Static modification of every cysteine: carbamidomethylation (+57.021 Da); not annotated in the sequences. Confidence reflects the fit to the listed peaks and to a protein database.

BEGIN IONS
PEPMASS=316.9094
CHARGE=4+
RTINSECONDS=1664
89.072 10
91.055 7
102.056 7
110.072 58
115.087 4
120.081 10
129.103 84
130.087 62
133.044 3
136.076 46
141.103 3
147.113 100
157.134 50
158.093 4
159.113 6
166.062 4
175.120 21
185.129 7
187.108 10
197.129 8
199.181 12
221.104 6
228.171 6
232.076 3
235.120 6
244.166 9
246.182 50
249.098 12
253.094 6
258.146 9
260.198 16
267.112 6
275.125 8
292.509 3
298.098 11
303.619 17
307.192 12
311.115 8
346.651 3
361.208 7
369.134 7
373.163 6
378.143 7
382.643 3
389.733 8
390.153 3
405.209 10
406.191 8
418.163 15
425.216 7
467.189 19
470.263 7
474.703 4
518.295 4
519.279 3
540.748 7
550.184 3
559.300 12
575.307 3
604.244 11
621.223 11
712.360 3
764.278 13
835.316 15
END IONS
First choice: ALACHHDVDVK, 0.99
Mods: only the fixed ones
Molecular formula: C53H85N17O17S
Error: +4.3 ppm
Explained intensity: 53%
Bond coverage: 7 of 10
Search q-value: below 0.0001
Source protein: Armadillo repeat-containing protein 10 (Armc10, Q9D0L7)
Species: Mus musculus
Measured neutral mass: 1263.608 Da
Order not shown by the fragments: A1-L2, A3-C4, D7-V8
Annotated peaks: y1 = 147.11 | y1-H2O = 129.10 | y1-NH3 = 130.09 | imm H = 110.07 | y2 = 246.18 | a2 = 157.13 | int HDVD = 467.19 | int ACH = 369.13 | y7++ = 425.22 | b2 = 185.13 | y9++ = 540.75 | y3 = 361.21 | a3 = 228.17 | y6 = 712.36 | int HHD = 390.15 | int CHHD = 550.18 | imm C(cam) = 133.04 | y5 = 575.31

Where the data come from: Source organism: Mus musculus. Ten commonly used mouse syngeneic tumor models were characterised by proteomics, alongside genomics and transcriptomics, to compare them with human tumors for immuno-oncology model selection. Cells grown in vitro and tumors grown in immunocompetent strain-matched mice were split into membrane-enriched and soluble fractions. These runs are membrane fractions, one per model. Proteins were cut into peptides with trypsin. The peptide ions were fragmented by HCD; the mass spectrometer was Q Exactive.